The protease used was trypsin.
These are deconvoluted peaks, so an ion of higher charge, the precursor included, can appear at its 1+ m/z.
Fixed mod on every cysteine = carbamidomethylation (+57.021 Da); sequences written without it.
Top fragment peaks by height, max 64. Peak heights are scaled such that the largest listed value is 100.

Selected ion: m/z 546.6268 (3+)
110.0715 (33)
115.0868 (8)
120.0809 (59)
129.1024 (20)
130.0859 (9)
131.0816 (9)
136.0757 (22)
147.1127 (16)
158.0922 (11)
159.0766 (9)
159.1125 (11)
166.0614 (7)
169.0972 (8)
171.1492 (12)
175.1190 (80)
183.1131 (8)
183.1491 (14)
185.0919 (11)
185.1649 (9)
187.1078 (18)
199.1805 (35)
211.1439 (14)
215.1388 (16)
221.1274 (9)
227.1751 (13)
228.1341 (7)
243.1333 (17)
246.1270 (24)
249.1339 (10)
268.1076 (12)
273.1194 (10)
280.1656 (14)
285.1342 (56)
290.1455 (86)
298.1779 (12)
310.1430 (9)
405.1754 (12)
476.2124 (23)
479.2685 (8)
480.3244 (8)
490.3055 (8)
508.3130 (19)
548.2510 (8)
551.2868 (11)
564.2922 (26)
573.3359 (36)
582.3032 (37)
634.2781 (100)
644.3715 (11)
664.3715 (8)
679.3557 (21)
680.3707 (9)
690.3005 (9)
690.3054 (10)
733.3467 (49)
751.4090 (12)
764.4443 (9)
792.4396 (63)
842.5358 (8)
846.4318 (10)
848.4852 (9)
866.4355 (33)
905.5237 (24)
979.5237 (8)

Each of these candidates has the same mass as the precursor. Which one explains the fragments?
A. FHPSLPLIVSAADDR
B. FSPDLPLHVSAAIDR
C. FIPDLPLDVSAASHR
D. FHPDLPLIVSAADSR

Select A (FHPSLPLIVSAADDR).

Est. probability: 0.99
Assignments:
- 634.2781: y(6)
- 290.1455: y(2)
- 175.1190: y(1)
- 792.4396: b(7)
- 120.0809: Imm-F
- 285.1342: b(2)
- 733.3467: y(7)
- 582.3032: b(5)
- 199.1805: int LI-CO
- 110.0715: Imm-H
- 564.2922: b(5)-H2O
- 905.5237: b(8)
- 476.2124: y(4)
- 679.3557: b(6)
- 508.3130: int PSLPL
- 187.1078: int VS
- 183.1491: int LP-CO
- 280.1656: int PSL-H2O
- 211.1439: int LP
- 227.1751: int LI
- 298.1779: int PSL
- 405.1754: y(3)
- 158.0922: y(1)-NH3
- 159.1125: int VS-CO
- 185.0919: int PS
- 273.1194: y(2)-NH3
- 846.4318: y(8)
- 131.0816: int SA-CO
- 159.0766: int SA
- 764.4443: a(7)
- 169.0972: int VS-H2O